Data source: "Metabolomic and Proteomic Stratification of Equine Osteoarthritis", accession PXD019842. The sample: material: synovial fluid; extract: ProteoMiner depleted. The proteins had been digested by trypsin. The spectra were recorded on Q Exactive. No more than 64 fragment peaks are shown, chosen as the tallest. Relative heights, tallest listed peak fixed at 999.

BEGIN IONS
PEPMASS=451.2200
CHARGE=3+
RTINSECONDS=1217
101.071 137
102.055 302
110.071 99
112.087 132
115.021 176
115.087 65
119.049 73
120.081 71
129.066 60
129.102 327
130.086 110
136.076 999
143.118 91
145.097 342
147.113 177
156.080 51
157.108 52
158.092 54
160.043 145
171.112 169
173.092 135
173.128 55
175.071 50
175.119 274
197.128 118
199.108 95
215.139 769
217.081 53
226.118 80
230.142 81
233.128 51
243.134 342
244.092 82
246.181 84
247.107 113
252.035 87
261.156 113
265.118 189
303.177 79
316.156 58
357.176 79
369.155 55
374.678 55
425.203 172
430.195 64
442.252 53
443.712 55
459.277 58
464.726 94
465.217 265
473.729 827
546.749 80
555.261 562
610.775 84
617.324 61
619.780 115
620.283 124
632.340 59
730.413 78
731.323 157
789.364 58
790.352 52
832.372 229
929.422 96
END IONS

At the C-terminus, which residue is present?
R = arginine.

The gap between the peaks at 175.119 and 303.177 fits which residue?
The observed gap, 128.058, agrees with the residue mass of glutamine (Q), 128.059.

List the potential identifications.
LEYPTC(+57.02)ERQR
Confidence: 0.99

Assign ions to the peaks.
175.119  y1 +R
303.177  y2 +Q
459.277  y3 +R
230.142  y3^2
374.678  y5^2 +C(+57.02)E
425.203  y6^2 +T
473.729  y7^2 +P
316.156  y7^3
555.261  y8^2 +Y
619.780  y9^2 +E
243.134  b2 +LE
157.108  y1-H2O
158.092  y1-NH3
442.252  y3-NH3
731.323  y5-NH3
832.372  y6-NH3
929.422  y7-NH3
464.726  y7-H2O^2
465.217  y7-NH3^2
546.749  y8-NH3^2
610.775  y9-H2O^2
215.139  a2
171.112  internal PT-CO
199.108  internal PT
101.071  Imm-Q
102.055  Imm-E
112.087  Imm-R-NH3
136.076  Imm-Y
620.283  y9^2 M+1